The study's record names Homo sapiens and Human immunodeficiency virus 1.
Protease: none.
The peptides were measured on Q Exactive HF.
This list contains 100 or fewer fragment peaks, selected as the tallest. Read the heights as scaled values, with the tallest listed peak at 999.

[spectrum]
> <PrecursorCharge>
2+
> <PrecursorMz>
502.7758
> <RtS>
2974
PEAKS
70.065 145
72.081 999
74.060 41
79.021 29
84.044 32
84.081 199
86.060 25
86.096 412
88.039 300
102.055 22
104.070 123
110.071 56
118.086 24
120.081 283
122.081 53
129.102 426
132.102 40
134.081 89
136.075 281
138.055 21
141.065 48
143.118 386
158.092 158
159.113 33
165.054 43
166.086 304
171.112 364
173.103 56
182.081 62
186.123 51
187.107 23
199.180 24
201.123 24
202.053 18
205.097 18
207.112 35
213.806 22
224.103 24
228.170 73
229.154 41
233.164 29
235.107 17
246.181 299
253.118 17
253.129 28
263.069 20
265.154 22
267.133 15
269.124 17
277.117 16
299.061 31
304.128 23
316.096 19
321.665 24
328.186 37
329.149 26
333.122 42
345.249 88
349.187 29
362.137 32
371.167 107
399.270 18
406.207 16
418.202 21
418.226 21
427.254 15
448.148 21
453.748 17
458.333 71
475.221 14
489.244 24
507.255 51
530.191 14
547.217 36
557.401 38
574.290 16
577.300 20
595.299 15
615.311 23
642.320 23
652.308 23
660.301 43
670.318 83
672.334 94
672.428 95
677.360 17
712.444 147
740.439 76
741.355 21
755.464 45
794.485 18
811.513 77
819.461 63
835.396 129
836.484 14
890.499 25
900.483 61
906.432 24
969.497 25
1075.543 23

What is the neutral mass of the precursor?
1003.537 Da, the result of (m/z minus 1.00728) times 2.

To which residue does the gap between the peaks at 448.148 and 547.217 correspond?
It works out to 99.069, which fits valine (V) (residue mass 99.068).

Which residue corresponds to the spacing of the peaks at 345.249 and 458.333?
A gap of 113.084 fits leucine or isoleucine (L/I), residue mass 113.084.

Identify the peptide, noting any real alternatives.
NAM(ox)DVIVKV
Est. probability: 0.99
Also possible: none

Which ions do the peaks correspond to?
72.081 imm V | 84.081 imm K-NH3 | 86.096 imm L/I | 88.039 imm D | 118.086 y1 | 158.092 a2 | 228.170 y2-H2O | 229.154 y2-NH3 | 246.181 y2 | 269.124 b3-CH4SO | 316.096 b3-NH3 | 328.186 int(DVI) | 333.122 b3 | 345.249 y3 | 362.137 int(M(ox)DV) | 427.254 int(DVIV) | 448.148 b4 | 458.333 y4 | 475.221 int(M(ox)DVI) | 530.191 b5-NH3 | 547.217 b5 | 557.401 y5 | 660.301 b6 | 672.428 y6 | 741.355 b7-H2O | 755.464 y7-CH4SO | 819.461 y7 | 890.499 y8
Probably mixed in: VAYGKGTYF, charge 2, m/z 503.26; its peaks: 166.086 y1 | 171.112 b2 | 329.149 y2 | 615.311 y5 | 672.334 y6 | 677.360 b7 | 835.396 y7 | 906.432 y8